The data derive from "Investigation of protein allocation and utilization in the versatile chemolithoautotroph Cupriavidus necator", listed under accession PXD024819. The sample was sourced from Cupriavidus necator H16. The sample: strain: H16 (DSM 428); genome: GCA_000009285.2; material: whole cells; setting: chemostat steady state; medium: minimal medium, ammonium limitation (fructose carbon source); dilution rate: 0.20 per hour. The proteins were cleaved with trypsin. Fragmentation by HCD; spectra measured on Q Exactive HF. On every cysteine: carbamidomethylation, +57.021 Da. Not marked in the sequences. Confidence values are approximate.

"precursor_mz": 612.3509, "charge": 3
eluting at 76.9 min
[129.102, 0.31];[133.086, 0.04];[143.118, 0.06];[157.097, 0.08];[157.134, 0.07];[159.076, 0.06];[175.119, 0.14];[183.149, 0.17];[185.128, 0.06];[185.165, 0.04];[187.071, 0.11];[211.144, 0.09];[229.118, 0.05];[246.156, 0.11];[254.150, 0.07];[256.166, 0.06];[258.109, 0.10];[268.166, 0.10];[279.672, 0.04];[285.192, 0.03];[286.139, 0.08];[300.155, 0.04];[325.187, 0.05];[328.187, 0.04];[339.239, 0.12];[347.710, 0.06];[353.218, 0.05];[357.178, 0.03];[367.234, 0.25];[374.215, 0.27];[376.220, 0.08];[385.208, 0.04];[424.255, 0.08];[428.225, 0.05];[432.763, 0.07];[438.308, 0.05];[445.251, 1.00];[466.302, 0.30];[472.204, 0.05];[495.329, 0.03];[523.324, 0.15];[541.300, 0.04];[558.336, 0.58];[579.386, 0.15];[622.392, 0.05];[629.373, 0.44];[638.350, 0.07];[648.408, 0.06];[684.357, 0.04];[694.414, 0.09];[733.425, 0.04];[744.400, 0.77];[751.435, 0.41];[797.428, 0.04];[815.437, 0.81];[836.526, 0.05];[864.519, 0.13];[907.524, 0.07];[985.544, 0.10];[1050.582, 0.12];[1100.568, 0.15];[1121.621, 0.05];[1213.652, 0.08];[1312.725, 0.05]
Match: GVPIGVVIDGIADALAQAR
Estimated probability: 0.99
Elemental formula: C81H139N23O25
Calculated monoisotopic mass: 1834.0312 Da
Error: -0.2 ppm
Intensity explained: 81%
Cleavages seen: 17 of 18
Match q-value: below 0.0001
Protein match: Adenine deaminase (H16_A1014, Q0KCW5)
Residues: 112-130
Protein's organism: Cupriavidus necator
Order taken from the database: G1-V2
Peak identities:
ion	m/z
y4	445.251
y8	815.437
y7	744.400
y5	558.336
y6	629.373
a2	129.102
internal-PIGVV	466.302
y3	374.215
b4	367.234
internal-PI-28	183.149
y11	1100.568
internal-PIGVVI	579.386
b6	523.324
y1	175.119
a4	339.239
internal-AD	187.071
y2	246.156
internal-PIG	268.166
y10	985.544
internal-ADA	258.109
internal-PI	211.144
y12	1213.652
b5	424.255
internal-IDG	286.139
b2	157.097
b3	254.150
internal-IA-28	157.134
b10	907.524
internal-GVV	256.166
internal-AD-28	159.076
internal-IA	185.128
internal-ID	229.118
b7	622.392
y13	1312.725
y4-17	428.225
y5^2+	279.672
internal-VIDG	385.208
internal-IAD	300.155
y8-18	797.428
internal-VID	328.187
internal-DGIA	357.178
a6	495.329